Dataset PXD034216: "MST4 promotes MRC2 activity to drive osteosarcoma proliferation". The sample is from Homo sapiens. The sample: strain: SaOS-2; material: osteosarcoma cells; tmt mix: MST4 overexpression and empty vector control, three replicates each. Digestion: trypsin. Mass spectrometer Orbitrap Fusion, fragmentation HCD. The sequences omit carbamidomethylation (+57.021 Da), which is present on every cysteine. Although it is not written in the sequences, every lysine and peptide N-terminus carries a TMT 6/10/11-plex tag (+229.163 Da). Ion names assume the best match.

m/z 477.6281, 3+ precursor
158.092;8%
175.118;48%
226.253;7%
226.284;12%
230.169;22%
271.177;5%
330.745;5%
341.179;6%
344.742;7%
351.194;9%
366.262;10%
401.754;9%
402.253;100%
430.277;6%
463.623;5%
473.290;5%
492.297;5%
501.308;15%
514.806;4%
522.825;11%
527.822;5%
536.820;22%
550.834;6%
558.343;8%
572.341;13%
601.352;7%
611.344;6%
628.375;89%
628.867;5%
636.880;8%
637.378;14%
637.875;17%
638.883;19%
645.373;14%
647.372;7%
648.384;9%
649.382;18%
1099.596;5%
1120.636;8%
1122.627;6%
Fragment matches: 175.118 is y1 +R, 430.277 is y4 +AAL, 628.375 is y6 +PT, 550.834 is y8^2 +KD, 344.742 is b2^2 +TK, 402.253 is b3^2 +D, 501.308 is b5^2 +PT, 536.820 is b6^2 +A, 572.341 is b7^2 +A, 158.092 is y1-NH3, 271.177 is y2-NH3, 611.344 is y6-NH3, 492.297 is b5-H2O^2, 527.822 is b6-H2O^2, 341.179 is int PTAA, 473.290 is int KD, 230.169 is whole tag
Assignment: TKDPTAALR
Confidence: almost certain, 99%
Modified residues: only the fixed ones
Chemical formula: C57[13C]8H113N15[15N]2O18
Calculated mass: 1429.8659 Da
Cleavages seen: 7 of 8
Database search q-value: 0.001
Protein match: Pseudouridylate synthase 7 homolog (PUS7, Q96PZ0)
Location: 428-436
Species: Homo sapiens
Precursor neutral mass: 1429.862 Da